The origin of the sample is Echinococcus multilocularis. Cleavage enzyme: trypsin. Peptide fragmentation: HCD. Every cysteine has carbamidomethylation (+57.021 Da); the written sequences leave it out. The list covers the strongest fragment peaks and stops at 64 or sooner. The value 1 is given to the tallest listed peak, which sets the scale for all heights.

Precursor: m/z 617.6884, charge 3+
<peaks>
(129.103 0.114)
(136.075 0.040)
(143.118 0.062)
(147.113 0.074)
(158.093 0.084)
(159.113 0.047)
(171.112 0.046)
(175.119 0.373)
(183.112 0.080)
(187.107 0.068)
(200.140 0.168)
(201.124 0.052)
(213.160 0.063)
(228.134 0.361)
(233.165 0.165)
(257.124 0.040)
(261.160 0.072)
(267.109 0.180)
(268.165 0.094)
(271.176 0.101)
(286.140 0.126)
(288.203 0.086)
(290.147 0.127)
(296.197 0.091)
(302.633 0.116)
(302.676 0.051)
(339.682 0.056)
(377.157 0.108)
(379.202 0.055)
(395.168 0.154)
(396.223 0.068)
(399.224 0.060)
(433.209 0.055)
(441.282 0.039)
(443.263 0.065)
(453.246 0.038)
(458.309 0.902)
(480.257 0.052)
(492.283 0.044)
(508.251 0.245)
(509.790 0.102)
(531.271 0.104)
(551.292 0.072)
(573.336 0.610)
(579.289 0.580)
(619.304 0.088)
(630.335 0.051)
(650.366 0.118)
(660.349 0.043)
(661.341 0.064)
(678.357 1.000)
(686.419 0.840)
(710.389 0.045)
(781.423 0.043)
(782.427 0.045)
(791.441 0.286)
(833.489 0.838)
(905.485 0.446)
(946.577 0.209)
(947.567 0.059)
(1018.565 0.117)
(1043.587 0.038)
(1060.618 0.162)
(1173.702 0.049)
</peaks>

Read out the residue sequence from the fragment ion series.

Precursor (3+) at m/z 617.6884: neutral mass 1850.043 Da.

Take water plus a proton (19.018) as the start and read the y series from the C-terminus:
y1 175.119: +156.101 = R
y2 288.203: +113.084 = L/I
y4 458.309: +170.106 = a gap consistent with A + V, or G + L/I
y5 573.336: +115.027 = D
y6 686.419: +113.083 = L/I
y7 833.489: +147.070 = F
y8 946.577: +113.088 = L/I
y9 1060.618: +114.041 = N
y10 1173.702: +113.084 = L/I
Final y -> MH+: 677.35 = a stretch that the mass alone does not identify

b ions, from the N-terminus, starting at a proton (1.007):
b2 267.109: +266.102 = a gap consistent with E + H
b3 395.168: +128.059 = Q
b4 508.251: +113.083 = L/I
b5 579.289: +71.038 = A
b6 678.357: +99.068 = V
b7 791.441: +113.084 = L/I
b8 905.485: +114.044 = N
b9 1018.565: +113.080 = L/I

These steps get as far as {266.102}QLAVLNLFLD{170.106}LR, leaving the gaps open. L is written for L/I.

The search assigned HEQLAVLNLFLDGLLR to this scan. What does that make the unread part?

266.102 Da is HE, whose residues add up to 266.102.
170.106 Da is GL, whose residues add up to 170.106.
The whole peptide comes to 1850.041 Da, against 1850.043 measured.

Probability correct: 99%
Peak labels: int. AV-CO at 143.12, y1-NH3 at 158.09, int. AV at 171.11, y1 at 175.12, int. LN-CO at 200.14, int. VL at 213.16, int. LN at 228.13, int. LF-CO at 233.17, int. LF at 261.16, b2 at 267.11, y2-NH3 at 271.18, int. LDG at 286.14, y2 at 288.20, b5²⁺ at 290.15, b6²⁺ at 339.68, b3-H2O at 377.16, b3 at 395.17, b7²⁺ at 396.22, int. LDGL at 399.22, int. FLDG at 433.21, y4-NH3 at 441.28, b8²⁺ at 453.25, y4 at 458.31, a4 at 480.26, b4 at 508.25, b9²⁺ at 509.79, a5 at 551.29, y5 at 573.34, b5 at 579.29, a6 at 650.37, b6-H2O at 660.35, b6 at 678.36, y6 at 686.42, b14²⁺ at 782.43, b7 at 791.44, y7 at 833.49, b8 at 905.49, y8 at 946.58, b9 at 1018.57, y9-NH3 at 1043.59, y9 at 1060.62, y10 at 1173.70